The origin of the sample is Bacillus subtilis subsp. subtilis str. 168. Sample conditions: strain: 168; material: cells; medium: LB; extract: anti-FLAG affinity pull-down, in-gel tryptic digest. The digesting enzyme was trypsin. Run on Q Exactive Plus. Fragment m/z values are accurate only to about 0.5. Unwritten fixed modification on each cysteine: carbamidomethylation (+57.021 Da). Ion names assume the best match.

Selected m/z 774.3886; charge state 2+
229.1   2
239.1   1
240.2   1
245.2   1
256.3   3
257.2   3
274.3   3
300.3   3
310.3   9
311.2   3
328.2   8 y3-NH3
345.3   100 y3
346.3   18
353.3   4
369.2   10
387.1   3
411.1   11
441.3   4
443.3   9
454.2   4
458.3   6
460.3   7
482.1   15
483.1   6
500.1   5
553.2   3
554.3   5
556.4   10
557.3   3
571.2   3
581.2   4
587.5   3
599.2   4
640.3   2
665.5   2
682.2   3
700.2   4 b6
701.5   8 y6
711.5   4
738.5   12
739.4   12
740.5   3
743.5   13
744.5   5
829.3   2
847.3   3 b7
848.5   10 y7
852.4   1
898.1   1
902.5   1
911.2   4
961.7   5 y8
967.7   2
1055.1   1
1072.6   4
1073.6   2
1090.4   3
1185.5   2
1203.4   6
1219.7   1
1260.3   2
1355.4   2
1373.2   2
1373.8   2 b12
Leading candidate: EAQEELFNELGIR, 99%
Modified residues: none
Mass error: -0.1 ppm
Share of listed intensity explained: 35%
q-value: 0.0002
Protein match: ICEBs1 integrase (int, P96629)
Position in protein: 262-274
Organism: Bacillus subtilis
Order not fixed by the main ion series: E1-E5, N8-L10, G11-I12